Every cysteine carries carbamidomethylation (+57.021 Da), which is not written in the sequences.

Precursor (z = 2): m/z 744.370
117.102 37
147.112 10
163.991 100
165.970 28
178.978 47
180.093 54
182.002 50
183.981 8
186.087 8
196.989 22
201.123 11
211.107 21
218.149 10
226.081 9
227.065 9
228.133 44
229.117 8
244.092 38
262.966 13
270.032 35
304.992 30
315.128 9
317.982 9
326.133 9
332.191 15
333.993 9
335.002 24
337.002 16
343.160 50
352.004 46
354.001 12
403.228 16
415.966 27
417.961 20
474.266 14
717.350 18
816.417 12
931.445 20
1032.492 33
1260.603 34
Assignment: VQDLTDVNEAANAK - 99%
Modifications: none; Monoisotopic mass: 1486.7264 Da; Cleavages seen: 11 of 13
Fragment annotation:
m/z 147.11: y1
m/z 201.12: y2-NH3
m/z 211.11: b2-NH3
m/z 218.15: y2
m/z 228.13: b2
m/z 315.13: NEA internal
m/z 326.13: b3-NH3
m/z 332.19: y3
m/z 343.16: b3
m/z 403.23: y4
m/z 474.27: y5
m/z 717.35: y7
m/z 816.42: y8
m/z 931.45: y9
m/z 1032.49: y10
m/z 1260.60: y12

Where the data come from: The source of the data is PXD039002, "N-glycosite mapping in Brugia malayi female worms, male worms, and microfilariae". Taxon: Brugia malayi. The sample was digested using trypsin. The peptide ions were fragmented by HCD; the mass spectrometer was Q Exactive.